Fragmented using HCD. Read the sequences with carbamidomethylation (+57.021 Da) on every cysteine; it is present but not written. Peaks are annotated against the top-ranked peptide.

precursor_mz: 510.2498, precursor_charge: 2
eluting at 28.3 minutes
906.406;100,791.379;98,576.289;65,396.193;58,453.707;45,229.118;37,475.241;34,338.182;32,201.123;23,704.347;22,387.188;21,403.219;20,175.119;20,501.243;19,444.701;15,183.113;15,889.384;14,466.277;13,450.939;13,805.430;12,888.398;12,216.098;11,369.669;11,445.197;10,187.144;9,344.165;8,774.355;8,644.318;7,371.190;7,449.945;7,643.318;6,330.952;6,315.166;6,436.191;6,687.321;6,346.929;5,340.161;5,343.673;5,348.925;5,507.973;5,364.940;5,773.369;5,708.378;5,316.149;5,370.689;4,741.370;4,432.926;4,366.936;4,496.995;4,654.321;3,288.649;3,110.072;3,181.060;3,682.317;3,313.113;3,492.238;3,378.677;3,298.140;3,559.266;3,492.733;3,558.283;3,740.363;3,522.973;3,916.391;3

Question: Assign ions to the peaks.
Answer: y1 +R = 175.119; y2 +Y = 338.182; y3 +H = 475.241; y4 +T = 576.289; y4^2 = 288.649; y5 +Q = 704.347; y6 +S = 791.379; y6^2 = 396.193; y7 +D = 906.406; y7^2 = 453.707; b2 +ID = 229.118; b3 +S = 316.149; b6 +QTH = 682.317; y4-H2O = 558.283; y4-NH3 = 559.266; y5-NH3 = 687.321; y5-H2O^2 = 343.673; y5-NH3^2 = 344.165; y6-H2O = 773.369; y6-NH3 = 774.355; y6-H2O^2 = 387.188; y7-H2O = 888.398; y7-NH3 = 889.384; y7-H2O^2 = 444.701; y7-NH3^2 = 445.197; b3-H2O = 298.140; a2 = 201.123; a6 = 654.321; precursor-H2O^2 = 501.243; internal SQ = 216.098; imm. H = 110.072

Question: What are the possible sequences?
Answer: IDSQTHYR
Confidence in the match: 0.99
Close rivals: -

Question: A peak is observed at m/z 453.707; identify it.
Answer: The identity of the m/z 453.707 peak is y7^2: the last 7 residues (DSQTHYR), charge 2+.